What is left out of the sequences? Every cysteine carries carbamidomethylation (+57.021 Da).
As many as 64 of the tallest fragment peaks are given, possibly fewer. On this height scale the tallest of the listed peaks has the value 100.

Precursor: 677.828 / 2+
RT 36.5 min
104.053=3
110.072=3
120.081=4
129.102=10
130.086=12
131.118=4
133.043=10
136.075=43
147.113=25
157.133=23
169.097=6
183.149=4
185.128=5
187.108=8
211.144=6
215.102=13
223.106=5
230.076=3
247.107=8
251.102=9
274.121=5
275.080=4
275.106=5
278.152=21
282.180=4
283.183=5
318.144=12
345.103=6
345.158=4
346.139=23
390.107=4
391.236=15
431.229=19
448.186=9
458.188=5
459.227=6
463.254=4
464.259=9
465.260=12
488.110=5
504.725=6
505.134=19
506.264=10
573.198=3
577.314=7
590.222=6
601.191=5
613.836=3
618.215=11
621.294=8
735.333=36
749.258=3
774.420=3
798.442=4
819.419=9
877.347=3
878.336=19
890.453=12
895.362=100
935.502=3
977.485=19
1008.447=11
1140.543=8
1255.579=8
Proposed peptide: VDYSANQWLMK
Confidence: 0.99
Not ruled out: none found
PTMs: none
Calculated monoisotopic mass: 1353.6387 Da
Explained intensity: 30%
Bond coverage: 9 of 10
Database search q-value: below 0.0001
From protein: Myosin motor domain-containing protein (NEZAVI_LOCUS5742, A0A9P0EHI9)
Protein positions: 383-393
Protein's organism: Nezara viridula
Peak annotations: 104.053 (immonium M), 129.102 (y1-H2O), 130.086 (y1-NH3), 136.075 (immonium Y), 147.113 (y1), 187.108 (a2), 215.102 (b2), 278.152 (y2), 391.236 (y3), 577.314 (y4), 819.419 (y6), 890.453 (y7), 977.485 (y8), 1140.543 (y9), 1255.579 (y10)

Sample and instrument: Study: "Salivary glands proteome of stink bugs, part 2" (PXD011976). Sample from Nezara viridula. Recorded for this sample: material: salivary glands; sex and stage: mature female; extract: soluble protein extract, trypsin digest. Peptides were generated by digestion with trypsin. Recorded on Q Exactive Plus.